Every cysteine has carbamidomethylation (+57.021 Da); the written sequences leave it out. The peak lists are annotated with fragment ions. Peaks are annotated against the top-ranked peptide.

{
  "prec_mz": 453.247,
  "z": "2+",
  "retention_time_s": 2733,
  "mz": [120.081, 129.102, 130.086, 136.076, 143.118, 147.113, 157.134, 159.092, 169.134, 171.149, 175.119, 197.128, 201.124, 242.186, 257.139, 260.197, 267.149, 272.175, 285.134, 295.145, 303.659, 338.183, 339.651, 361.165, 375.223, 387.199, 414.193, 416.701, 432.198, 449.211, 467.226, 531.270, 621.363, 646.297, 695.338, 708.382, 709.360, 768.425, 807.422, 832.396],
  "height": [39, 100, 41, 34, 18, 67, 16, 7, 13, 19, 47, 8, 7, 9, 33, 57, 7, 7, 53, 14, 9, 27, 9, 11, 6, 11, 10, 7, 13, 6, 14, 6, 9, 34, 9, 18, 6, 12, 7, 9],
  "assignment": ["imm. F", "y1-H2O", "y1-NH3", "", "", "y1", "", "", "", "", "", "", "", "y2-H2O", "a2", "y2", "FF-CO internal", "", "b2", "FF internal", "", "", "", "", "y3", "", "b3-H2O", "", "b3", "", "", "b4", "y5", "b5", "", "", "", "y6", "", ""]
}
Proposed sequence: HFFVDLK [0.99]
Calculated monoisotopic mass: 904.4807 Da; Share of listed intensity explained: 62%; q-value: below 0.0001

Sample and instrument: Sample source (organism): Dicentrarchus labrax. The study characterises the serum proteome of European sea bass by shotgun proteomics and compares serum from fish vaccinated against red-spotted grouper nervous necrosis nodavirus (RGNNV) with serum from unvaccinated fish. Serum proteins run briefly into SDS-PAGE, excised as a single band, trypsin digested; peptides separated by reverse-phase nanoLC (Vanquish Neo) and analysed label-free on an Orbitrap Exploris 480. Recorded for this sample: material: blood serum. The digesting enzyme was trypsin. The data come from Orbitrap Exploris 480.